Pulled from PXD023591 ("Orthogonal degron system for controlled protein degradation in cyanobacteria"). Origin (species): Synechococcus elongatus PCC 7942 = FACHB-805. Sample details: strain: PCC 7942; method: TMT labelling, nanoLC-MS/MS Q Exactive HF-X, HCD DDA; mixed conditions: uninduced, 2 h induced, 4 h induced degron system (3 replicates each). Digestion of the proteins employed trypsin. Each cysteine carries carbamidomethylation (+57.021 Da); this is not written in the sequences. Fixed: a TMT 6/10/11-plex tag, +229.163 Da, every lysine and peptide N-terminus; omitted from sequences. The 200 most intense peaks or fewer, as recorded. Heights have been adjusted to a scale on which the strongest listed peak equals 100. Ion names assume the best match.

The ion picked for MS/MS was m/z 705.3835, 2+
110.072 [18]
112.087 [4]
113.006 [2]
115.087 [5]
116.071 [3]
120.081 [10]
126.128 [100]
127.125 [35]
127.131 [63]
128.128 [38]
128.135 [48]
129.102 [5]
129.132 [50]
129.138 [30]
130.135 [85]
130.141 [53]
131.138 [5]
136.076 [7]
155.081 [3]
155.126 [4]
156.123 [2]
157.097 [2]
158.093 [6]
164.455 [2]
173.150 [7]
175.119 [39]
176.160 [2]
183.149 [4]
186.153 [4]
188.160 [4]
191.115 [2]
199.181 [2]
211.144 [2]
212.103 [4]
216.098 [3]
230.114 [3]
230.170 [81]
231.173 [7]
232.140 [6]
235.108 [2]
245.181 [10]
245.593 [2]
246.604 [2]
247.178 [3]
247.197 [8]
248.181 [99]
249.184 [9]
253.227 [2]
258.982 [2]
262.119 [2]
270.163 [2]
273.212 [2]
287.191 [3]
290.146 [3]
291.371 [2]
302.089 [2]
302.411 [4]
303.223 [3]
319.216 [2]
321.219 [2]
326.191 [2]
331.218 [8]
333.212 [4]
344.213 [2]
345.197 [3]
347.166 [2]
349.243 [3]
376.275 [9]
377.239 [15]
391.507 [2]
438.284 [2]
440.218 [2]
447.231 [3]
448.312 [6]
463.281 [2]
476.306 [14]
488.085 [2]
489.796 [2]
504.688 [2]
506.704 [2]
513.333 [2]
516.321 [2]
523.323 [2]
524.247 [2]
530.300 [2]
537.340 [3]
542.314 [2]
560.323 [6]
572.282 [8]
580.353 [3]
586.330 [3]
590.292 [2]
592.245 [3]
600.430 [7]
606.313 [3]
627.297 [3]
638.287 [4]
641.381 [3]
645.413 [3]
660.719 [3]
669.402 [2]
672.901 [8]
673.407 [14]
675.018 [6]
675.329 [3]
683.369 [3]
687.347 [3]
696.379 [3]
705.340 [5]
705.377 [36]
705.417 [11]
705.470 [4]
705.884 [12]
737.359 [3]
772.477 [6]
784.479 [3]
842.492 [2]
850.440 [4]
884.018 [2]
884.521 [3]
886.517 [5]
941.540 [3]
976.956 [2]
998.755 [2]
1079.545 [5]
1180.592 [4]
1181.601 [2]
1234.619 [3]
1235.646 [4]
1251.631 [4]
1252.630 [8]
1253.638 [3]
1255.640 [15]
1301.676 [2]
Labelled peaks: 112.09 is imm R-NH3 | 120.08 is imm F | 126.13 is reporter | 127.13 is reporter | 127.13 is reporter | 128.13 is reporter | 128.14 is reporter | 129.13 is reporter | 129.14 is reporter | 130.14 is reporter | 130.14 is reporter | 131.14 is reporter | 158.09 is y1-NH3 | 175.12 is y1 | 230.17 is tag ion | 231.17 is tag ion+i | 290.15 is y2 | 303.22 is a1 | 331.22 is b1 | 524.25 is y4 | 542.31 is b3-H2O | 560.32 is b3 | 638.29 is y5 | 645.41 is a4 | 673.41 is b4 | 696.38 is p-H2O^2 | 705.38 is p^2 | 705.88 is p^2+i | 737.36 is y6 | 772.48 is b5 | 850.44 is y7 | 886.52 is b6 | 1079.55 is y9 | 1235.65 is b9
ID: TTQLVNFSDR
Match confidence: 0.99
Modified residues: only the fixed ones
Error: +0.8 ppm
Precursor neutral mass: 1408.752 Da